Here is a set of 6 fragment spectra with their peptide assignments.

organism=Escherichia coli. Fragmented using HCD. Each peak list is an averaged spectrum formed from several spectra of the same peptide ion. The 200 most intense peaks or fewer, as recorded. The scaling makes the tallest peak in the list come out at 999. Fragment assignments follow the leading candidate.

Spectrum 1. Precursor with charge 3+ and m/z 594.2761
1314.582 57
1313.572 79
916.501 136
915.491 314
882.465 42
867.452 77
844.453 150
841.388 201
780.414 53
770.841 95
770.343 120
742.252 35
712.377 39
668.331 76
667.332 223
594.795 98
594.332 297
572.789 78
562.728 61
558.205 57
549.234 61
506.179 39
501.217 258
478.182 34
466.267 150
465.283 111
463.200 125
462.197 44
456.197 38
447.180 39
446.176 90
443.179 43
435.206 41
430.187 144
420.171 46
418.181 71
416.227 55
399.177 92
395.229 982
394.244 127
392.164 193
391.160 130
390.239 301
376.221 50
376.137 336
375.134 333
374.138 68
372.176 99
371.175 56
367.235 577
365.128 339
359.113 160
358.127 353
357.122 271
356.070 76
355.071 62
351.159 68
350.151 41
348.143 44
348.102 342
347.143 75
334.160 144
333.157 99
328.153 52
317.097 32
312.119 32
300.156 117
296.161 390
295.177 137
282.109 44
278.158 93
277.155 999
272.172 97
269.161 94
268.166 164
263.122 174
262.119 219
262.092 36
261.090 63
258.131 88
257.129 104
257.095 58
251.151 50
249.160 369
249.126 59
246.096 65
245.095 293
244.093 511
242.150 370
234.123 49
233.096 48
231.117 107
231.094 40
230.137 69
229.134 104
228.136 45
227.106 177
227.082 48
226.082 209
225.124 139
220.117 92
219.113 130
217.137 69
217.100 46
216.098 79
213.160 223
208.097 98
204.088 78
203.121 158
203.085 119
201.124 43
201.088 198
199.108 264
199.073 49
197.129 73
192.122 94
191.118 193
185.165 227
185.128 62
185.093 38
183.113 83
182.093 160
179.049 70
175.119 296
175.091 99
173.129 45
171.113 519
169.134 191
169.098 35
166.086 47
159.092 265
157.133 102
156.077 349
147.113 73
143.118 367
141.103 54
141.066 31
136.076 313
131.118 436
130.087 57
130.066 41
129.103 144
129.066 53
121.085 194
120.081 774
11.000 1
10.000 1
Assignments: 156.077 = y1 +H, 269.161 = y2 +L, 416.227 = y3 +F, 277.155 = y4^2 +H, 667.332 = y6 +GG, 780.414 = y7 +I, 867.452 = y8 +S, 1313.572 = y12, 770.343 = y14^2 +PE, 242.150 = b2 +IQ, 251.151 = y2-H2O, 225.124 = b2-NH3, 120.081 = imm(F), 121.085 = imm(F) 13C, 668.331 = y6 13C, 770.841 = y14^2 13C, 1314.582 = y12 13C
Possible peptides:
1. IQPETDDDSIGGHFLH [high]
Elemental formula: C77H113N21O28; Monoisotopic mass: 1779.8064 Da; Explained intensity: 17%

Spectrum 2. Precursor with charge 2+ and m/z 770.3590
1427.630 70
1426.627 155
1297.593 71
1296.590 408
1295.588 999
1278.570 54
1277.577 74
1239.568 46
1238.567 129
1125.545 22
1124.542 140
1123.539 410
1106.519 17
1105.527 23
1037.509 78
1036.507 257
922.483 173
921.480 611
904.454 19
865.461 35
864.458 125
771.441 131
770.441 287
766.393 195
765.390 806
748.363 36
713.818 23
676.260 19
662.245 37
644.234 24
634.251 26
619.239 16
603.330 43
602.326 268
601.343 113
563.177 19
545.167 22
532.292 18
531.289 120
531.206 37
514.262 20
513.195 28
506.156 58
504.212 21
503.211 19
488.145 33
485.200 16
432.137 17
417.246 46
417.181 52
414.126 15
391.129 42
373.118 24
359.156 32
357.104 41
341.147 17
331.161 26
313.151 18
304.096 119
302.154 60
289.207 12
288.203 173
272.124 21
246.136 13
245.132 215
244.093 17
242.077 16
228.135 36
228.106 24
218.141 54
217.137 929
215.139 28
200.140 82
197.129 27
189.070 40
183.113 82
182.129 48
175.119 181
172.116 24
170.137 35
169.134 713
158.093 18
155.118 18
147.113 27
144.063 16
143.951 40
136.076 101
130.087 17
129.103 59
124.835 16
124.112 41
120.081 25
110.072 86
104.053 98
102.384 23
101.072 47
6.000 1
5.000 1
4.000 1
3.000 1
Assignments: 175.119 = y1 +R, 288.203 = y2 +L, 417.246 = y3 +E, 531.289 = y4 +N, 602.326 = y5 +A, 765.390 = y6 +Y, 864.458 = y7 +V, 921.480 = y8 +G, 1036.507 = y9 +D, 1123.539 = y10 +S, 1238.567 = y11 +D, 1295.588 = y12 +G, 1426.627 = y13 +M, 713.818 = y13^2, 245.132 = b2 +IM, 302.154 = b3 +G, 417.181 = b4 +D, 504.212 = b5 +S, 619.239 = b6 +D, 676.260 = b7 +G, 158.093 = y1-NH3, 514.262 = y4-NH3, 748.363 = y6-NH3, 904.454 = y8-NH3, 1105.527 = y10-H2O, 1277.577 = y12-H2O, 217.137 = a2, 189.070 = int. MG, 244.093 = int. NE, 272.124 = int. DGV, 304.096 = int. MGD, 359.156 = int. SDGV, 391.129 = int. MGDS, 104.053 = imm(M), 136.076 = imm(Y), 218.141 = a2 13C, 246.136 = b2 13C, 289.207 = y2 13C, 532.292 = y4 13C, 603.330 = y5 13C, 766.393 = y6 13C, 865.461 = y7 13C, 922.483 = y8 13C, 1037.509 = y9 13C, 1106.519 = y10-H2O 13C, 1124.542 = y10 13C, 1125.545 = y10 13C2, 1239.568 = y11 13C, 1278.570 = y12-H2O 13C, 1296.590 = y12 13C, 1297.593 = y12 13C2, 1427.630 = y13 13C
Possible peptides:
1. IMGDSDGVYANELR [high]
Elemental formula: C64H102N18O24S; Monoisotopic mass: 1538.7035 Da; Explained intensity: 75%

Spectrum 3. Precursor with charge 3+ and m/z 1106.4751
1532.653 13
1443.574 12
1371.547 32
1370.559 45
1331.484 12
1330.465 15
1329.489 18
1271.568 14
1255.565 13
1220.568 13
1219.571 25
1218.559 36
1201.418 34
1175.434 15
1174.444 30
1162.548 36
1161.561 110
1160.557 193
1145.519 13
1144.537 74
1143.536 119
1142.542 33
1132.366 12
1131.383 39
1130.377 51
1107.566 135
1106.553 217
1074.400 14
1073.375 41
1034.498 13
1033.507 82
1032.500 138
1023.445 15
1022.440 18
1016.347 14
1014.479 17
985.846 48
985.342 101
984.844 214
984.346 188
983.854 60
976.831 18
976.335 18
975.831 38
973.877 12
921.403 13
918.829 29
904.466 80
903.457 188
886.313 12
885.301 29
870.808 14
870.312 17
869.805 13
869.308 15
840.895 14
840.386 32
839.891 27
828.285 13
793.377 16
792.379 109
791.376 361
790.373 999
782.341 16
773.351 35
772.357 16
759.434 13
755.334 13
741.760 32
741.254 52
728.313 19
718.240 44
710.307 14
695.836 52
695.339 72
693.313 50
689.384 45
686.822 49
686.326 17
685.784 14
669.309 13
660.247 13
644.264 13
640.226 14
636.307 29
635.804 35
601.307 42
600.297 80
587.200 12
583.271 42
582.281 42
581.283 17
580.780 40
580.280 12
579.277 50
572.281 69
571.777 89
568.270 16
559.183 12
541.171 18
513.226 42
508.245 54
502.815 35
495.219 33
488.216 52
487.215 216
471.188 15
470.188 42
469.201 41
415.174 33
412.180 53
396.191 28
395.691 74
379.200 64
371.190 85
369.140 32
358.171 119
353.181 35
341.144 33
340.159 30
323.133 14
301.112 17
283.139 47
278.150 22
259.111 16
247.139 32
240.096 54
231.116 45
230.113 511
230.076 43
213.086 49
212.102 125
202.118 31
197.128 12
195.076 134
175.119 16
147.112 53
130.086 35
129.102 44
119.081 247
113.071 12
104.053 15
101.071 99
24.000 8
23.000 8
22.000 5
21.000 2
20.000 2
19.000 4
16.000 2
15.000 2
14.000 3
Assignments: 640.226 = y7, 828.285 = y9 +GM, 885.301 = y10 +G, 1016.347 = y11 +M, 1073.375 = y12 +G, 1130.377 = y13 +G, 1201.418 = y14 +A, 1329.489 = y16 +GA, 695.339 = b12^2, 197.128 = b2-H2O, 686.326 = b12-H2O^2, 686.822 = b12-NH3^2, 1014.479 = b19-H2O^2, 1142.542 = b23-H2O^2, 104.053 = imm(M), 695.836 = b12^2 13C, 886.313 = y10 13C, 1131.383 = y13 13C
Possible peptides:
1. ITTEC[+57.0215]MVTDLPKNDAADLGAAGGMGGMGGMGGMM [fairly high]
Elemental formula: C132H221N37O48S7; Monoisotopic mass: 3316.4035 Da; Explained intensity: 6%

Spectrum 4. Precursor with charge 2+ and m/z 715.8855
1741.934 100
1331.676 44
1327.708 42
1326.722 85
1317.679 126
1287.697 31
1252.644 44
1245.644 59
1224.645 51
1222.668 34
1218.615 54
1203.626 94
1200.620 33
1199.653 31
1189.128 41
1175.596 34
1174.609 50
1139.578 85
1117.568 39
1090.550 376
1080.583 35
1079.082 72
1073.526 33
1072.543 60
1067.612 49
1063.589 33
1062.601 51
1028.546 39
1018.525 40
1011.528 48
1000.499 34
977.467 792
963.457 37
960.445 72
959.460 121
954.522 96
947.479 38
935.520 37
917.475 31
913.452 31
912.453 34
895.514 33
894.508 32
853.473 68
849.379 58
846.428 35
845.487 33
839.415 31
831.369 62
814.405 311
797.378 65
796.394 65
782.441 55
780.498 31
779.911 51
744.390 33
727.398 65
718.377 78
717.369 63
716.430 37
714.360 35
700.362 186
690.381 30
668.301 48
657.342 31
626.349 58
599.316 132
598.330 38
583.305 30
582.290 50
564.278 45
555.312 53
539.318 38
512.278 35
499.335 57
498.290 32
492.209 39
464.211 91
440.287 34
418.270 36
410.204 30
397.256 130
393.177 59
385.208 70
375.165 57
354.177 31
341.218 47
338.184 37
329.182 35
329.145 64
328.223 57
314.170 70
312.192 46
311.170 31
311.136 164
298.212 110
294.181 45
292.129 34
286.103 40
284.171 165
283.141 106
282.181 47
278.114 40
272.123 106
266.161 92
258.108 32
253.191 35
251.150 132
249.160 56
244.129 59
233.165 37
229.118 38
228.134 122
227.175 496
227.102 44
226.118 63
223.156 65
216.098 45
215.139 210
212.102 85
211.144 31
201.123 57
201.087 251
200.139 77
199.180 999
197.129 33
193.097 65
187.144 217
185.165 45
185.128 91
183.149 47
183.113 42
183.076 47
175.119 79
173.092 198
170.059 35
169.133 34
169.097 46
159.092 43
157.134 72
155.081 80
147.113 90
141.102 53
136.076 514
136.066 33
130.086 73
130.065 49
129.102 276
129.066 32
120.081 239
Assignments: 147.113 = y1 +K, 284.171 = y2 +H, 397.256 = y3 +L, 512.278 = y4 +D, 599.316 = y5 +S, 700.362 = y6 +T, 814.405 = y7 +N, 977.467 = y8 +Y, 1090.550 = y9 +L, 1203.626 = y10 +L, 1317.679 = y11 +N, 228.134 = b2 +IN, 341.218 = b3 +L, 129.102 = y1-H2O, 130.086 = y1-NH3, 266.161 = y2-H2O, 582.290 = y5-NH3, 796.394 = y7-H2O, 797.378 = y7-NH3, 959.460 = y8-H2O, 960.445 = y8-NH3, 1072.543 = y9-H2O, 1073.526 = y9-NH3, 200.139 = a2, 136.076 = imm(Y)
Possible peptides:
1. INLLYNTSDLHK [high]
Elemental formula: C64H103N17O20; Monoisotopic mass: 1429.7565 Da; Explained intensity: 32%

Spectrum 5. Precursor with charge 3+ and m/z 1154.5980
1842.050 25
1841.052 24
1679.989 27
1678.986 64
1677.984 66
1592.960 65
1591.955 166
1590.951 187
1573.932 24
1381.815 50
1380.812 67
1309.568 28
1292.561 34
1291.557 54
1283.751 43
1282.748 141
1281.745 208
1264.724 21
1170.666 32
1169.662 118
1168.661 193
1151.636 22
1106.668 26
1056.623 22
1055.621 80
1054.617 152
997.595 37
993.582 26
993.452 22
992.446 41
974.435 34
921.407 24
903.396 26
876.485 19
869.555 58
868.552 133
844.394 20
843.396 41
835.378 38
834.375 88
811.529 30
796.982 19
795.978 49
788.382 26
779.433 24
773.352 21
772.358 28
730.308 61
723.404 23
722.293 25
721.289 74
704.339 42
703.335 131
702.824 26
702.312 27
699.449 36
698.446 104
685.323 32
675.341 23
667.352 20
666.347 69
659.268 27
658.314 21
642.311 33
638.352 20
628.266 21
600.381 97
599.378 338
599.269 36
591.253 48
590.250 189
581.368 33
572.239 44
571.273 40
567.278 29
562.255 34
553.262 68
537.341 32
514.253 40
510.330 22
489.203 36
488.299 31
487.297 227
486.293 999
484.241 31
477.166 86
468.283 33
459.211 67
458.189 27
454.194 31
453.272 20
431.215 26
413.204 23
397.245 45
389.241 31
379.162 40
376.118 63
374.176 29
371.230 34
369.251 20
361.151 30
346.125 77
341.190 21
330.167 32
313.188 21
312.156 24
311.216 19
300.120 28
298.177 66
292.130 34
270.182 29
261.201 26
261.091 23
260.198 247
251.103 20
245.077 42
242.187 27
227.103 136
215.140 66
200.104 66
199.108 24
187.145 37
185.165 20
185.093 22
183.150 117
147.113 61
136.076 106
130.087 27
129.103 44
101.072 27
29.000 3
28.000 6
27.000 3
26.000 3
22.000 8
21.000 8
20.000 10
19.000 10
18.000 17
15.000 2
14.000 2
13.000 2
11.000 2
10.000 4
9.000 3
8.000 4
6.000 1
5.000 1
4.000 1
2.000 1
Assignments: 147.113 = y1 +K, 260.198 = y2 +L, 389.241 = y3 +E, 486.293 = y4 +P, 599.378 = y5 +L, 698.446 = y6 +V, 811.529 = y7 +L, 868.552 = y8 +G, 997.595 = y9 +E, 1054.617 = y10 +G, 1168.661 = y11 +N, 1281.745 = y12 +L, 1380.812 = y13 +V, 1590.951 = y15 +PL, 795.978 = y15^2, 1677.984 = y16 +S, 1841.052 = y17 +Y, 215.140 = b2 +IT, 330.167 = b3 +D, 459.211 = b4 +E, 590.250 = b5 +M, 703.335 = b6 +L, 834.375 = b7 +M, 921.407 = b8 +S, 992.446 = b9 +A, 1309.568 = b12 +SET, 129.103 = y1-H2O, 130.087 = y1-NH3, 242.187 = y2-H2O, 371.230 = y3-H2O, 468.283 = y4-H2O, 581.368 = y5-H2O, 1151.636 = y11-NH3, 1264.724 = y12-NH3, 1573.932 = y15-NH3, 312.156 = b3-H2O, 572.239 = b5-H2O, 685.323 = b6-H2O, 903.396 = b8-H2O, 974.435 = b9-H2O, 1291.557 = b12-H2O, 187.145 = a2, 431.215 = a4, 562.255 = a5, 675.341 = a6, 185.093 = int. SP, 199.108 = int. PE-CO, 200.104 = int. AQ, 227.103 = int. PE, 245.077 = int. DE, 251.103 = int. YS, 261.091 = int. EM, 270.182 = int. GLV, 292.130 = int. QY, 298.177 = int. SPL, 313.188 = int. LAQ, 346.125 = int. TDE, 361.151 = int. QYS-H2O, 374.176 = int. EML, 376.118 = int. DEM, 379.162 = int. QYS, 397.245 = int. SPLV, 453.272 = int. LPEL, 477.166 = int. TDEM, 489.203 = int. DEML, 537.341 = int. PLVLN, 101.072 = imm(Q), 136.076 = imm(Y), 261.201 = y2 13C, 487.297 = y4 13C, 488.299 = y4 13C2, 591.253 = b5 13C, 600.381 = y5 13C, 699.449 = y6 13C, 704.339 = b6 13C, 835.378 = b7 13C, 869.555 = y8 13C, 993.452 = b9 13C, 1055.621 = y10 13C, 1056.623 = y10 13C2, 1169.662 = y11 13C, 1170.666 = y11 13C2, 1282.748 = y12 13C, 1283.751 = y12 13C2, 1292.561 = b12-H2O 13C, 1381.815 = y13 13C, 1591.955 = y15 13C, 1592.960 = y15 13C2, 1678.986 = y16 13C, 1679.989 = y16 13C2, 1842.050 = y17 13C
Possible peptides:
1. ITDEMLMSASETLAQYSPLVLNGEGLVLPELK [high]
Elemental formula: C153H253N35O51S2; Monoisotopic mass: 3460.7721 Da; Explained intensity: 83%

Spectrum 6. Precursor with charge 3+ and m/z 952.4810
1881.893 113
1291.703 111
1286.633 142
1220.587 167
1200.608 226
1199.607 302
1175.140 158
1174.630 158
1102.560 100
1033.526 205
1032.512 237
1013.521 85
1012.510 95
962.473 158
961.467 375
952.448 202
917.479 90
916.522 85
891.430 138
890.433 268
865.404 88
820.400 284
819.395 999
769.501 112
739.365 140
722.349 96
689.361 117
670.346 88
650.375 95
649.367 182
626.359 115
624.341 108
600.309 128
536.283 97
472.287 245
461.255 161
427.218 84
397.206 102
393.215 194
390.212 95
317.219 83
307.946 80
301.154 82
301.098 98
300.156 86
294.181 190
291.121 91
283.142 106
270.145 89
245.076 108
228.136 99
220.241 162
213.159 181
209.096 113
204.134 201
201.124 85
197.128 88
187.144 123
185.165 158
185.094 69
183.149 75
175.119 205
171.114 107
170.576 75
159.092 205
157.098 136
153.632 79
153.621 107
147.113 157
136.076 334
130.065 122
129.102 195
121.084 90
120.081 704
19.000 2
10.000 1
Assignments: 147.113 = y1 +K, 204.134 = y2 +G, 390.212 = y3 +W, 461.255 = y4 +A, 689.361 = y6 +LD, 917.479 = y8 +EV, 1102.560 = y10 +GQ, 1199.607 = y11 +P, 600.309 = y11^2, 1286.633 = y12 +S, 961.467 = y17^2, 213.159 = b2 +IV, 536.283 = b5 +GEH, 649.367 = b6 +L, 1291.703 = b12, 129.102 = y1-H2O, 1220.587 = y22-NH3^2, 916.522 = b9-H2O, 185.165 = a2, 283.142 = int. PGQ, 300.156 = int. LDA, 624.341 = int. PGQEVL, 120.081 = imm(F), 159.092 = imm(W), 121.084 = imm(F) 13C, 650.375 = b6 13C, 1200.608 = y11 13C
Possible peptides:
1. IVGEHLLATLDEMFSPGQEVLDAWGK [high]
Elemental formula: C129H199N31O40S; Monoisotopic mass: 2854.4211 Da; Explained intensity: 39%